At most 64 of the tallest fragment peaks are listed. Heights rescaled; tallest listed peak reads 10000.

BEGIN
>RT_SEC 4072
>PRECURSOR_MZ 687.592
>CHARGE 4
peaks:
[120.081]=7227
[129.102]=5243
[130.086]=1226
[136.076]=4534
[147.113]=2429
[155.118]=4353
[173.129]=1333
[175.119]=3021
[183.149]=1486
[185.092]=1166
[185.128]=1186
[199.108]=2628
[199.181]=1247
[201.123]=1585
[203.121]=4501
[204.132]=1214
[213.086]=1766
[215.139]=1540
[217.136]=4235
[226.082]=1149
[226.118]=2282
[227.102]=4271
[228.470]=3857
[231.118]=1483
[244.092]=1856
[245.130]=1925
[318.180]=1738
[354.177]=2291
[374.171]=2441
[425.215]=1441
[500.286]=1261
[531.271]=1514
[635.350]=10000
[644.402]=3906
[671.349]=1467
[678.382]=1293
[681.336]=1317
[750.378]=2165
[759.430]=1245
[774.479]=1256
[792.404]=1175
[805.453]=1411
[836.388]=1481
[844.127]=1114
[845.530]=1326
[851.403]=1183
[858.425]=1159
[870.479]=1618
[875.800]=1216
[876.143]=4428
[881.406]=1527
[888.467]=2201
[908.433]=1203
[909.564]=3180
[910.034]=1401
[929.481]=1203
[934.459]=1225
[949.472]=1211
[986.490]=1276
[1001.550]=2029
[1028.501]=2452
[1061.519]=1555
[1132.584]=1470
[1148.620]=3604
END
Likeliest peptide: MPQQPPLHYAKPSPFFMDPIYSR (highly likely)
PTMs: none; Chemical formula: C129H187N31O32S2; Theoretical neutral mass: 2746.3400 Da; Explained intensity: 28%; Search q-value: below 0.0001; Species: Homo sapiens; Order not shown by the fragments: M1-L7, Y9-F15, P19-I20, Y21-S22
Fragment ions: 120.081 (imm(F)); 136.076 (imm(Y)); 175.119 (y(1)); 318.180 (y(5)++); 354.177 (internal PQQ); 425.215 (y(3)); 635.350 (y(5)); 750.378 (y(6)); 792.404 (b(7)); 858.425 (b(22)+++); 881.406 (y(7)); 929.481 (b(8)); 1028.501 (y(8))
Another precursor seems to contribute: PEFLEDPSVLTK [z=2] - 147.113 (y(1)); 227.102 (b(2)); 374.171 (b(3)); 644.402 (y(6)); 759.430 (y(7)); 888.467 (y(8)); 1001.550 (y(9)); 1148.620 (y(10))

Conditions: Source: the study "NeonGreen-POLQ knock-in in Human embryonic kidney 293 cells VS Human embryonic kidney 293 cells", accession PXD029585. Species sampled: Homo sapiens. Sample conditions: strain: HEK-293T; material: nuclear extract; extract: mNeonGreen-Trap immunoprecipitation. Cleavage enzyme: trypsin. Acquired on Orbitrap Exploris 480 with HCD.